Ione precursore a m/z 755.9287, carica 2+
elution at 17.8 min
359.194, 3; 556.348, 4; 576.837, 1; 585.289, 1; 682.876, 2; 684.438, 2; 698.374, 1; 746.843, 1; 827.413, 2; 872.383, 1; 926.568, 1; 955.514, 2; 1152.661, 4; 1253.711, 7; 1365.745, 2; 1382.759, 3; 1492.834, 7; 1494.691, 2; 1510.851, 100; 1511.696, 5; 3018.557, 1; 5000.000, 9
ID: KETPELEKPQAIK, probability 99%
PTMs: none
Precursor mass error: +1.7 ppm
Share of listed intensity explained: 84%
Bonds covered: 8 of 12
Measured neutral mass: 1509.843 Da
Residues whose order the peaks leave open: P4-E5, P9-I12
Fragment ions:
556.348 y5
684.438 y6
926.568 y8
1152.661 y10
576.837 y10++
1253.711 y11
1382.759 y12
359.194 b3
585.289 b5
698.374 b6
827.413 b7
955.514 b8
682.876 b12++
1365.745 y12-NH3
1510.851 precursor

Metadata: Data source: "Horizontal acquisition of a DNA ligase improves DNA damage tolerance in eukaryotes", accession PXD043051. Sample organism: Adineta vaga. Recorded for this sample: material: whole animal soluble protein extract. The proteins had been digested by trypsin. Note that the instrument was timsTOF Pro.